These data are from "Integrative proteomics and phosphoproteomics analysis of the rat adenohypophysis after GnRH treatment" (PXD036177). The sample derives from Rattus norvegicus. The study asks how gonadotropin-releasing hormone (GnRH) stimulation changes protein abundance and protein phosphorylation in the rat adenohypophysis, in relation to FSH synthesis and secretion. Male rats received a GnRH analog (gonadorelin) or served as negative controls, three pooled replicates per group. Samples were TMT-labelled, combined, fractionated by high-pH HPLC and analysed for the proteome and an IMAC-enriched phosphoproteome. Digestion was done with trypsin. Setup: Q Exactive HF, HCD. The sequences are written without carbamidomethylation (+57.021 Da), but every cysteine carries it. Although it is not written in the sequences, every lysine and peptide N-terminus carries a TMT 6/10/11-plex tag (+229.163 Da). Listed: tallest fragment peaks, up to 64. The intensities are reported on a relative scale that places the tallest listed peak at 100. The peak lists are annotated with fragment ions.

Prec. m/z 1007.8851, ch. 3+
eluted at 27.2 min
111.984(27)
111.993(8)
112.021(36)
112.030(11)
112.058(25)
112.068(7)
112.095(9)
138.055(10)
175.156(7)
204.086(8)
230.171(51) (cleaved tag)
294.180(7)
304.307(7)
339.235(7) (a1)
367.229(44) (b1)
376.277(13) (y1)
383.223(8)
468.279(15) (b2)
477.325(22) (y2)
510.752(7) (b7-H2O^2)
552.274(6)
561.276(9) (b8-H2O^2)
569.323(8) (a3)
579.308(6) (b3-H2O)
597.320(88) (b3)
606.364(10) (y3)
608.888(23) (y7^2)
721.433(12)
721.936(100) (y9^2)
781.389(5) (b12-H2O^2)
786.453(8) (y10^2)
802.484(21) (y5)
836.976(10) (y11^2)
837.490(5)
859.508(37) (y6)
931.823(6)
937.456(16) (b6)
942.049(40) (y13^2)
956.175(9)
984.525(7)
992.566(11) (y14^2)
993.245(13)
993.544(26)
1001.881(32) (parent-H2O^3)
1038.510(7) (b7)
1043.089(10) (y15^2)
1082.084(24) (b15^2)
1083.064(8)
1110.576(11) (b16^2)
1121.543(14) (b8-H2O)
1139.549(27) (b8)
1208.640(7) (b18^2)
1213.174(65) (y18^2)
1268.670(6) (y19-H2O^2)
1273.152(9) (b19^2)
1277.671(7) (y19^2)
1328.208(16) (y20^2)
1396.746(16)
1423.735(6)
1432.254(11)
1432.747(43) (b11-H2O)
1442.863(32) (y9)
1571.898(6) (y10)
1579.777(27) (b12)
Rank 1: HTEPNETTPLTEPEKGPVETK
Match probability: 0.99
Elemental formula: C124[13C]12H220N29[15N]3O44 | Bond coverage: 15 of 20